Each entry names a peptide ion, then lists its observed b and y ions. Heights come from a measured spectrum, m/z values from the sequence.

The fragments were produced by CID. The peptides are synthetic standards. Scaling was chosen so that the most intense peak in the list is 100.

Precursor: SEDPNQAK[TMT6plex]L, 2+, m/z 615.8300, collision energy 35
  450.279(100%) "y6^2"
  550.283(78%) "b8^2"
  507.793(77%) "y7^2"
  489.360(39%) "y2"
  560.397(33%) "y3"
  742.300(24%) "b7"
  671.263(21%) "b6"
  899.551(10%) "y6"
  688.456(9%) "y4"
  1014.578(6%) "y7"
  332.109(5%) "b3"
  217.082(3%) "b2"
  401.753(3%) "y5^2"
  543.205(3%) "b5"
  802.498(3%) "y5"
  429.162(2%) "b4"
  572.314(2%) "y8^2"

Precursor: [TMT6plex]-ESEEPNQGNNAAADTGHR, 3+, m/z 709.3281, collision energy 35
  727.348(100%) "y7"
  656.311(87%) "y6"
  470.247(55%) "y4"
  575.287(43%) "b3"
  585.274(35%) "y5"
  798.385(35%) "y8"
  704.330(33%) "b4"
  915.426(25%) "b6"
  1083.493(24%) "y11"
  912.428(21%) "y9"
  1043.484(21%) "b7"
  542.250(15%) "y11^2"
  976.433(15%) "b17^2"
  1026.471(12%) "y10"
  359.213(9%) "b1"
  513.739(9%) "y10^2"
  606.279(8%) "y12^2"
  369.199(7%) "y3"
  1100.506(7%) "b8"
  446.245(6%) "b2"
  1214.549(6%) "b9"
  663.301(5%) "y13^2"
  312.178(4%) "y2"
  456.718(4%) "y9^2"
  776.348(4%) "y15^2"
  364.178(3%) "y7^2"
  399.696(3%) "y8^2"
  328.659(2%) "y6^2"
  801.383(2%) "b5"
  884.386(2%) "y17^2"
  1211.551(2%) "y12"
  1328.592(2%) "b10"
  1399.629(2%) "b11"
  235.627(1%) "y4^2"

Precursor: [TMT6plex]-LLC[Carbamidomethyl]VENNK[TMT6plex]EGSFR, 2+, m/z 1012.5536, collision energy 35
  1180.627(100%) "y8"
  844.480(90%) "b5"
  1558.866(86%) "b9"
  925.498(78%) "b12^2"
  1568.769(78%) "y11"
  1681.853(73%) "y12"
  958.523(71%) "b6"
  466.241(60%) "y4"
  616.369(59%) "b3"
  841.430(57%) "y12^2"
  1309.670(56%) "y9"
  456.338(48%) "b2"
  1408.738(47%) "y10"
  1849.988(43%) "b12"
  343.254(42%) "b1"
  715.437(39%) "b4"
  952.541(29%) "y6"
  1066.584(26%) "y7"
  1429.824(22%) "b8"
  784.888(21%) "y11^2"
  851.964(20%) "b11^2"
  1072.566(19%) "b7"
  595.283(16%) "y5"
  779.937(16%) "b9^2"
  590.817(13%) "y8^2"
  704.873(10%) "y10^2"
  808.448(10%) "b10^2"
  1702.920(9%) "b11"
  1615.888(6%) "b10"
  409.219(4%) "y3"
  655.339(3%) "y9^2"
  322.187(2%) "y2"

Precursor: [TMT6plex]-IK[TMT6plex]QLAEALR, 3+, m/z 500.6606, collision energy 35
  672.404(100%) "y6"
  606.889(57%) "b7^2"
  571.371(45%) "b6^2"
  471.331(23%) "b4^2"
  579.364(22%) "y8^2"
  663.431(22%) "b8^2"
  414.789(19%) "b3^2"
  359.240(18%) "y3"
  175.119(11%) "y1"
  350.760(9%) "b2^2"
  506.850(9%) "b5^2"
  559.320(9%) "y5"
  343.254(5%) "b1"
  400.735(4%) "y7^2"
  488.283(4%) "y4"
  800.462(3%) "y7"
  336.706(2%) "y6^2"

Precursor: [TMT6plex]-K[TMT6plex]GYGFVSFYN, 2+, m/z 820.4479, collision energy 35
  672.889(100%) "b8^2"
  754.421(78%) "b9^2"
  599.355(54%) "b7^2"
  555.839(36%) "b6^2"
  506.305(20%) "b5^2"
  1110.671(19%) "b6"
  1011.603(12%) "b5"
  587.428(8%) "b1"
  1197.703(8%) "b7"
  1344.772(6%) "b8"
  776.361(5%) "y6"
  864.534(5%) "b4"
  296.124(4%) "y2"
  807.513(4%) "b3"
  644.450(3%) "b2"
  1053.468(2%) "y9"
  629.293(1%) "y5"

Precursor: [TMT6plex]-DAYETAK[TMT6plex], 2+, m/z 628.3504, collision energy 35
  548.361(100%) "y3"
  911.504(90%) "y6"
  345.197(88%) "b1"
  416.234(82%) "b2"
  579.298(78%) "b3"
  708.340(76%) "b4"
  677.403(73%) "y4"
  840.466(63%) "y5"
  376.276(49%) "y1"
  447.313(44%) "y2"
  880.425(37%) "b6"
  809.388(29%) "b5"
  456.255(5%) "y6^2"
  339.205(2%) "y4^2"

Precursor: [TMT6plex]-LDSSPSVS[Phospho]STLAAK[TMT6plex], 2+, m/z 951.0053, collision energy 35
  458.281(100%) "b2"
  819.514(61%) "y6"
  632.345(60%) "b4"
  915.498(59%) "b7"
  376.276(49%) "y1"
  1269.665(41%) "y10"
  1172.613(36%) "y9"
  1443.729(27%) "y12"
  447.313(26%) "y2"
  518.350(26%) "y3"
  986.512(26%) "y7"
  1525.735(21%) "b13"
  543.294(20%) "y8^2"
  545.313(20%) "b3"
  1270.577(20%) "b10"
  1356.697(19%) "y11"
  732.482(18%) "y5"
  631.434(17%) "y4"
  816.430(17%) "b6"
  729.398(15%) "b5"
  343.254(14%) "b1"
  586.810(11%) "y9^2"
  1454.698(11%) "b12"
  722.368(7%) "y12^2"
  1169.529(6%) "b9"
  1558.756(6%) "y13"
  678.852(5%) "y11^2"
  1085.581(5%) "y8"
  635.336(4%) "y10^2"
  1082.497(4%) "b8"
  1383.661(4%) "b11"

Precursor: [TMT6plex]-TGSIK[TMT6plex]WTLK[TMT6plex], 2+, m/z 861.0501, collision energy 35
  376.276(100%) "y1"
  776.487(84%) "y4"
  945.613(74%) "b5"
  695.945(64%) "y8^2"
  1133.745(59%) "y5"
  590.407(46%) "y3"
  1345.824(46%) "b8"
  1131.693(45%) "b6"
  489.360(37%) "y2"
  616.874(34%) "b7^2"
  1390.882(34%) "y8"
  1232.740(31%) "b7"
  475.271(30%) "b3"
  588.355(20%) "b4"
  567.376(18%) "y5^2"
  673.416(18%) "b8^2"
  331.218(17%) "b1"
  1246.829(13%) "y6"
  1333.861(12%) "y7"
  473.310(11%) "b5^2"
  566.350(11%) "b6^2"
  623.918(11%) "y6^2"
  667.434(10%) "y7^2"
  388.239(6%) "b2"

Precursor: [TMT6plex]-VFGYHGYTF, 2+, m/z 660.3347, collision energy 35
  445.740(100%) "b6^2"
  527.271(91%) "b7^2"
  577.795(88%) "b8^2"
  417.229(27%) "b5^2"
  696.392(24%) "b4"
  833.451(23%) "b5"
  496.219(16%) "y8^2"
  624.278(9%) "y5"
  890.472(8%) "b6"
  267.134(4%) "y2"
  533.328(4%) "b3"
  1053.536(4%) "b7"
  991.431(3%) "y8"
  329.239(2%) "b1"
  430.197(2%) "y3"
  476.307(2%) "b2"
  422.685(1%) "y7^2"

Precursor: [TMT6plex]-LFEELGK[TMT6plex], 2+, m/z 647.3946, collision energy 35
  619.365(100%) "b3"
  546.381(87%) "y3"
  675.424(80%) "y4"
  951.535(79%) "y6"
  748.408(73%) "b4"
  804.466(63%) "y5"
  433.297(62%) "y2"
  490.323(48%) "b2"
  343.254(44%) "b1"
  861.492(27%) "b5"
  376.276(24%) "y1"
  918.513(13%) "b6"
  476.271(5%) "y6^2"

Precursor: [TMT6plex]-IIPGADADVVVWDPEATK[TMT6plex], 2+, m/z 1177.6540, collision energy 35
  774.456(100%) "y5"
  1580.852(72%) "b13"
  456.338(25%) "b2"
  982.541(21%) "b8"
  1558.831(21%) "y12"
  796.477(20%) "b6"
  1898.970(20%) "y16"
  889.483(18%) "y6"
  1075.562(16%) "y7"
  1006.531(13%) "y17^2"
  376.276(12%) "y1"
  1279.746(12%) "b11"
  1081.609(11%) "b9"
  1372.767(11%) "y10"
  343.254(9%) "b1"
  548.361(8%) "y3"
  949.989(8%) "y16^2"
  1273.699(8%) "y9"
  1465.825(7%) "b12"
  1673.858(5%) "y13"
  477.323(4%) "y2"
  1180.677(4%) "b10"
  677.403(3%) "y4"
  686.887(3%) "y10^2"
  744.401(3%) "y11^2"
  901.462(3%) "y15^2"
  1487.794(3%) "y11"
  1677.905(3%) "b14"
  1806.948(3%) "b15"
  681.450(2%) "b5"
  779.919(2%) "y12^2"
  867.514(2%) "b7"
  1744.896(2%) "y14"
  1979.032(2%) "b17"
  610.413(1%) "b4"
  637.353(1%) "y9^2"